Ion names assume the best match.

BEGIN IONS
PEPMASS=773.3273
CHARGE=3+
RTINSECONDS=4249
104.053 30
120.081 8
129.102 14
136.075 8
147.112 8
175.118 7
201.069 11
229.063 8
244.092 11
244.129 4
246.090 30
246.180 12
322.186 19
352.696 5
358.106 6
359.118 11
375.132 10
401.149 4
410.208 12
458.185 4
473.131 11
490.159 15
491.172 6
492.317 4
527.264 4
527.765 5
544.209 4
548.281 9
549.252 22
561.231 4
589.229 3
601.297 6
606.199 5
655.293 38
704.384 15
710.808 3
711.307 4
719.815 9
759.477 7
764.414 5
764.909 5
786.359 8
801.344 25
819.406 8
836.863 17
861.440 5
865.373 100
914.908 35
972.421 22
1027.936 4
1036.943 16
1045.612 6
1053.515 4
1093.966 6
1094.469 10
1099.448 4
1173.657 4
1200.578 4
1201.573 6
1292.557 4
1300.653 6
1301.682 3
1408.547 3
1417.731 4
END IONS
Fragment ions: 175.118 [y1] | 322.186 [y2] | 548.281 [y4] | 704.384 [y5] | 352.696 [y5^2] | 819.406 [y6] | 410.208 [y6^2] | 549.252 [y8^2] | 655.293 [y10^2] | 719.815 [y11^2] | 801.344 [y12^2] | 836.863 [y13^2] | 865.373 [y14^2] | 914.908 [y15^2] | 972.421 [y16^2] | 1036.943 [y17^2] | 1093.966 [y18^2] | 246.090 [b2] | 375.132 [b3] | 490.159 [b4] | 589.229 [b5] | 1292.557 [y10-NH3] | 710.808 [y11-H2O^2] | 1027.936 [y17-H2O^2] | 229.063 [b2-NH3] | 358.106 [b3-NH3] | 473.131 [b4-NH3] | 561.231 [a5] | 244.092 [int. NE] | 359.118 [int. NED] | 458.185 [int. NEDV] | 491.172 [int. PDYD] | 606.199 [int. PDYDD] | 104.053 [immonium M] | 120.081 [immonium F] | 136.075 [immonium Y] | 711.307 [y11-H2O^2+i] | 1094.469 [y18^2+i]
Possible identities:
* MNEDVGAYEPDYDDRPEFR, secure, 99%
Chemical formula: C99H140N26O37S
Precursor error: +0.3 ppm
Backbone bonds with an ion: 15 of 18
Organism: Marchantia polymorpha
Precursor neutral mass: 2316.960 Da
Likely co-fragmented peptide: KDEGAGEVPVAFVVK, charge 2, m/z 772.92; its peaks: 147.112 [y1] | 244.129 [b2] | 246.180 [y2] | 492.317 [y4] | 759.477 [y7] | 786.359 [b8] | 1053.515 [b11]

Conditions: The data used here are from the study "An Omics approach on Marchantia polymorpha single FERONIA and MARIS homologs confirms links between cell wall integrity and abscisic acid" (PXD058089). In terms of species, the sample is from Marchantia polymorpha. Sample conditions: run type: fraction series; material: thallus with rhizoids; pooled conditions: Tak-1, Tak-2, Mpfer-1, Mpmri-1; extract: strong cation exchange fractionation; fraction: SCX fraction 7. Proteins were cut into peptides with trypsin. Setup: Q Exactive Plus, HCD.